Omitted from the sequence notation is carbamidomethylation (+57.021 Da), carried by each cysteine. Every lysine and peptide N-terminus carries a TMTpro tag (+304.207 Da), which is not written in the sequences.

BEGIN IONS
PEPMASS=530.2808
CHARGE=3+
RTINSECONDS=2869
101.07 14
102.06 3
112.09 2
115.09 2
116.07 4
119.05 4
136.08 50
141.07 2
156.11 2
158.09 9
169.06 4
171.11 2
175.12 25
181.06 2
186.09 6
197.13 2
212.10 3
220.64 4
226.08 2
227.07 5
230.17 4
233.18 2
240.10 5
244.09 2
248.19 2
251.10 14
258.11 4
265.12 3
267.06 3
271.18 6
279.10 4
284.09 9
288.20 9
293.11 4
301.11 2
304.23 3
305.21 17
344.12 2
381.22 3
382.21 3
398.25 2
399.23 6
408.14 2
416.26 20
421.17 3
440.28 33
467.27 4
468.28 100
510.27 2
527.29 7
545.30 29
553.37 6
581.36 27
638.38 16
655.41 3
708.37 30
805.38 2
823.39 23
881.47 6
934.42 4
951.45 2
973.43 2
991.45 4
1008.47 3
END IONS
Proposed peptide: YLGQDYEQLR
Probability correct: 99%
Lower-ranked matches: -
PTMs: only the fixed ones; Chemical formula: C65[13C]7H110N16[15N]2O22; Calculated monoisotopic mass: 1587.8218 Da; Mass error: -0.7 ppm; Share of listed intensity explained: 87%; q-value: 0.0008; Observed mass: 1587.821 Da; Residues whose order the peaks leave open: none
Explained peaks:
m/z 101.07: imm. Q
m/z 102.06: imm. E
m/z 112.09: imm. R-NH3
m/z 136.08: imm. Y
m/z 158.09: y1-NH3+
m/z 171.11: int LG
m/z 175.12: y1+
m/z 186.09: int GQ
m/z 240.10: int EQ-H2O
m/z 244.09: int QD
m/z 251.10: int DY-CO
m/z 258.11: int EQ
m/z 265.12: int YE-CO
m/z 271.18: y2-NH3+
m/z 279.10: int DY
m/z 288.20: y2+
m/z 293.11: int YE
m/z 301.11: int GQD
m/z 305.21: intact tag
m/z 398.25: y3-H2O+
m/z 399.23: y3-NH3+
m/z 408.14: int DYE
m/z 416.26: y3+
m/z 421.17: int YEQ
m/z 440.28: a1+
m/z 468.28: b1+
m/z 527.29: y4-H2O+
m/z 545.30: y4+
m/z 553.37: a2+
m/z 581.36: b2+
m/z 638.38: b3+
m/z 708.37: y5+
m/z 805.38: y6-H2O+
m/z 823.39: y6+
m/z 881.47: b5+
m/z 934.42: y7-NH3+
m/z 951.45: y7+
m/z 991.45: y8-NH3+
m/z 1008.47: y8+

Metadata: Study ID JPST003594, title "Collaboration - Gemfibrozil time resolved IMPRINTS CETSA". The sample under study is from Homo sapiens. The sample: strain: PC3; fraction: 7. The digestion used trypsin. Acquired on Q Exactive with HCD.